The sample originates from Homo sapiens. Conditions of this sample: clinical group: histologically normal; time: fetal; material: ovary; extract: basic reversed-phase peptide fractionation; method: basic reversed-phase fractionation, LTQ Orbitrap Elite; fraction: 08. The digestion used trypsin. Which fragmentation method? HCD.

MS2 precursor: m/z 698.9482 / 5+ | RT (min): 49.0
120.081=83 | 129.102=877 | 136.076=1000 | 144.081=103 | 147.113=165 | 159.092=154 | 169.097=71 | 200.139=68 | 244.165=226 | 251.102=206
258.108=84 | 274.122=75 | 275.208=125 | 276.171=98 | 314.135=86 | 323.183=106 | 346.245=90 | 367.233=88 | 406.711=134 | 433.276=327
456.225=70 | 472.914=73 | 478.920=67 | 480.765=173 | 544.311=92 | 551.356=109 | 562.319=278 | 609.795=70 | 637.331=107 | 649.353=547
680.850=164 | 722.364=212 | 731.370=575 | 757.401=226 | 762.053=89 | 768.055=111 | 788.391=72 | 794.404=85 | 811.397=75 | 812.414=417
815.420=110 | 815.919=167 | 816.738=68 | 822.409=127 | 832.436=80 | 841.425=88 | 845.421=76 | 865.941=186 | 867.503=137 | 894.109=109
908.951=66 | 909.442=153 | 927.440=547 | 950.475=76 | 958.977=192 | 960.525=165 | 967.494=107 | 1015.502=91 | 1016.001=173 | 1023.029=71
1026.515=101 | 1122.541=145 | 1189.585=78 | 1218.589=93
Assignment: (pyro)-QGLLDKHGKPTDSTPATWKQEYVDYSESAKK (confident, 99%)
Calculated mass: 3489.7052 Da
Bonds covered: 19 of 30
Taxon: Homo sapiens
Precursor neutral mass: 3489.705 Da
Order not fixed by the main ion series: Q1-G8, P10-D12, P15-A16, Q20-E21
Annotation: y1-H2O (129.102), imm. Y (136.076), y1 (147.113), imm. W (159.092), internal PA (169.097), internal AK (200.139), internal YS (251.102), internal QE (258.108), y2 (275.208), internal PTD (314.135), internal KHG (323.183), y3 (346.245), y7++ (406.711), y4 (433.276), internal PATW (456.225), b9++ (480.765), y5-H2O (544.311), y5 (562.319), b12++ (637.331), y6 (649.353), b13++ (680.850), b14-H2O++ (722.364), b14++ (731.370), b7-H2O (757.401), b21+++ (768.055), y7-H2O (794.404), y7 (812.414), b16++ (815.420), b16++ isotope (815.919), b22+++ (822.409), b8 (832.436), b17++ (865.941), y8-H2O (909.442), y8 (927.440), b18-NH3++ (950.475), b18++ (958.977), b9 (960.525), y17++ (1015.502), y17++ isotope (1016.001), b19++ (1023.029), y9 (1026.515), y10 (1189.585)